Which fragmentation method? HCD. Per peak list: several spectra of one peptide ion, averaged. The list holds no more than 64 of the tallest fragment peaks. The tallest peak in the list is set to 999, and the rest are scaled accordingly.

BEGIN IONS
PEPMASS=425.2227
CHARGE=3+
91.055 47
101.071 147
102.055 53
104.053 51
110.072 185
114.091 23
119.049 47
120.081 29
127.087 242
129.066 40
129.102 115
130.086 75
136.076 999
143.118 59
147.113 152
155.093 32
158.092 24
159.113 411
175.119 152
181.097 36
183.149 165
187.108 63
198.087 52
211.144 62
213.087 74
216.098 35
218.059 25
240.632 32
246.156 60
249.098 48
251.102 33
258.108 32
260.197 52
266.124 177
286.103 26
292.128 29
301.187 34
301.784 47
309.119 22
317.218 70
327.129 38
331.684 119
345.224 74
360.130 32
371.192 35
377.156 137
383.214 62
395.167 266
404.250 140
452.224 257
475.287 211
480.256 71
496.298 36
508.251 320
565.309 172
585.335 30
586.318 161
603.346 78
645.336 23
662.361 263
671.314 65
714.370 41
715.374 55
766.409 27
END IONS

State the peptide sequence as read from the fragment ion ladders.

The neutral mass is 1272.646 Da for the 3+ precursor at m/z 425.2227.

y series read C-terminus first; origin at water plus a proton (19.018):
y1 147.113: +128.095 = K
y2 260.197: +113.084 = L/I
y3 317.218: +57.021 = G
y4 404.250: +87.032 = S
y5 475.287: +71.037 = A
y6 603.346: +128.059 = Q
y7 766.409: +163.063 = Y
Spacing between the final y ion and MH+: 507.24 = a gap, not read here

b ladder (N-terminus first), start = proton (1.007):
b2 266.124: +265.117 = possibly H + Q
b3 395.167: +129.043 = E
b4 508.251: +113.084 = L/I
b5 671.314: +163.063 = Y

The steps fix [265.117 Da]ELYQASGLK, where a mass stands for residues that they leave open. I and L are not distinguished.

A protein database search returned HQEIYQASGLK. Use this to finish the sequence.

HQ accounts for the 265.117 gap (calc. 265.117).
The peptide's calculated mass is 1272.646 Da.

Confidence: 99%
Annotation:
101.071 → imm(Q)
102.055 → imm(E)
110.072 → imm(H)
129.102 → y1-H2O
130.086 → y1-NH3
136.076 → imm(Y)
147.113 → y1
159.113 → y3^2+
198.087 → b3^2+
216.098 → int. ASG
249.098 → b2-NH3
258.108 → int. QE
260.197 → y2
266.124 → b2
292.128 → int. YQ
317.218 → y3
371.192 → int. QEI
377.156 → b3-H2O
395.167 → b3
404.250 → y4
475.287 → y5
480.256 → a4
508.251 → b4
585.335 → y6-H2O
586.318 → y6-NH3
603.346 → y6
671.314 → b5
766.409 → y7